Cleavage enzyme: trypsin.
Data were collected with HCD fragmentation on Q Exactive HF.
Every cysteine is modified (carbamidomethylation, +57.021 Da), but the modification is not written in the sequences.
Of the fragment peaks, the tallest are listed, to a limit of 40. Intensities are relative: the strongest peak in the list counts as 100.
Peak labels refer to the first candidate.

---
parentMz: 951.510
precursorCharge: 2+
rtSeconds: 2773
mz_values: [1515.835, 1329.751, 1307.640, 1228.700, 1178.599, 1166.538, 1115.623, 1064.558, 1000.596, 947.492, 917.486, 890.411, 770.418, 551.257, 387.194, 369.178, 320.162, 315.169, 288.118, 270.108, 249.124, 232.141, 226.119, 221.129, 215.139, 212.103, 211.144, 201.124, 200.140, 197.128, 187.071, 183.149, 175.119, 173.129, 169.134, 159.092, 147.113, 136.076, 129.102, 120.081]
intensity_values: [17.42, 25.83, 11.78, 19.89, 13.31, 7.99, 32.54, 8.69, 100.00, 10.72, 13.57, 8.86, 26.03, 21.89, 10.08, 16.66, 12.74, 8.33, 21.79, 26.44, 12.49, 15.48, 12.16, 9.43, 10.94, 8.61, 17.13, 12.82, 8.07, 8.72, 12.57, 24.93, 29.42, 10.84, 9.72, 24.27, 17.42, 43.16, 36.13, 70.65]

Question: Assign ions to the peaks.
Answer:
| m/z | ion |
|---|---|
| 175.119 | y1 +R |
| 232.141 | y2 +G |
| 1000.596 | y9 |
| 1115.623 | y10 +D |
| 1228.700 | y11 +I |
| 1329.751 | y12 +T |
| 1515.835 | y13 +W |
| 187.071 | b2 +GE |
| 288.118 | b3 +T |
| 387.194 | b4 +V |
| 270.108 | b3-18 |
| 369.178 | b4-18 |
| 173.129 | TV-28 internal |
| 197.128 | TI-18 internal |
| 201.124 | TV internal |
| 215.139 | TI internal |
| 226.119 | PQ internal |
| 120.081 | imm F |
| 159.092 | imm W |

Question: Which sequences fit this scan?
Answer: GETVWTIDPQAVIFIGR
Certainty: 99%
Alternatives: none in contention

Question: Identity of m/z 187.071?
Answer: The annotation at m/z 187.071 is b2, which stands for the first 2 residues (GE), charge 1+.

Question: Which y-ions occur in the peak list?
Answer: y1, y2, y9, y10, y11, y12 and y13.

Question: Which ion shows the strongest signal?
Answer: m/z 1000.596 = y9; the last 9 residues (PQAVIFIGR), charge 1+.

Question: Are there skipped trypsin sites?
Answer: Missed cleavages: none.